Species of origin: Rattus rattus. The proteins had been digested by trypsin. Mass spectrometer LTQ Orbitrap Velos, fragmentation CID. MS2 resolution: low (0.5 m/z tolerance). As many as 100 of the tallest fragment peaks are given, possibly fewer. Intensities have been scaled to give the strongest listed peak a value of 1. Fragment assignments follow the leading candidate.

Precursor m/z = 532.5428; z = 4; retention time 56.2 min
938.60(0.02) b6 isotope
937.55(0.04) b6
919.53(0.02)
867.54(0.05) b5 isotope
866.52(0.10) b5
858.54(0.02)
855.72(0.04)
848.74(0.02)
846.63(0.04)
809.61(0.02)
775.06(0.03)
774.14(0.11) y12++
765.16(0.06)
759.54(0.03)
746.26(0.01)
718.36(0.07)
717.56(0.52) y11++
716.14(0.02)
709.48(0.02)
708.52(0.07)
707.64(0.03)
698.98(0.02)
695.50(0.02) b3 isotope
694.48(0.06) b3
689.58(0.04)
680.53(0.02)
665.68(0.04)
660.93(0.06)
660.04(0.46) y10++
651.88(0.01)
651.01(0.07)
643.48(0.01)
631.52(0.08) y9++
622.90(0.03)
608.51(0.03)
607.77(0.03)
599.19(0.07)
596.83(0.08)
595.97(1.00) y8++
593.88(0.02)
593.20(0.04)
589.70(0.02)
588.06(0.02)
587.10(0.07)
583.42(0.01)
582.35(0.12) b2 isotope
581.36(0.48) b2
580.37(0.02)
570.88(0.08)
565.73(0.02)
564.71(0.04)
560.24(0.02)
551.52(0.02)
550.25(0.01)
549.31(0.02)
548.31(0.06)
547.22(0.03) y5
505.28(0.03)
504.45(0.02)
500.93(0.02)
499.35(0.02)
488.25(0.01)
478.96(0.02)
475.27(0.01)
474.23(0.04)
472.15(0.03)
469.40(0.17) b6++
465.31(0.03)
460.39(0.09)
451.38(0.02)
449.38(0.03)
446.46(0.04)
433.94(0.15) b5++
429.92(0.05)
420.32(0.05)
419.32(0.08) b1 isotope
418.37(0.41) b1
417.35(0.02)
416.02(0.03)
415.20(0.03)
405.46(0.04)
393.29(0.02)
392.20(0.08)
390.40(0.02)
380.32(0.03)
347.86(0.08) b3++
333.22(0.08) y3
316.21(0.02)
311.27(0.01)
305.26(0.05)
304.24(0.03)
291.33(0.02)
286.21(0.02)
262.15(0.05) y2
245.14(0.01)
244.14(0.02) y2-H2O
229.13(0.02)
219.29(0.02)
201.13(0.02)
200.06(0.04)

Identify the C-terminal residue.
Residue: aspartate (D).

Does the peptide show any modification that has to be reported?
Yes. To be listed: an iTRAQ 8-plex tag on the N-terminus and an iTRAQ 8-plex tag on K9.

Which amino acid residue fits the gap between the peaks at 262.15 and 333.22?
Observed 71.07, residue mass 71.04, matched to alanine (A).

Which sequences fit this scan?
[+304.2054]-IYLDGAPNK[+304.2054]DVAQD [99%]

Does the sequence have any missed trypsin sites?
The number of missed sites is 1: after K9.

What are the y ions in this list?
y2, y3, y5, y8, y9, y10, y11 and y12.

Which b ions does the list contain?
b1, b2, b3, b5 and b6.

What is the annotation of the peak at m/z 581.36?
m/z 581.36 is b2: the first 2 residues (IY), charge 1+.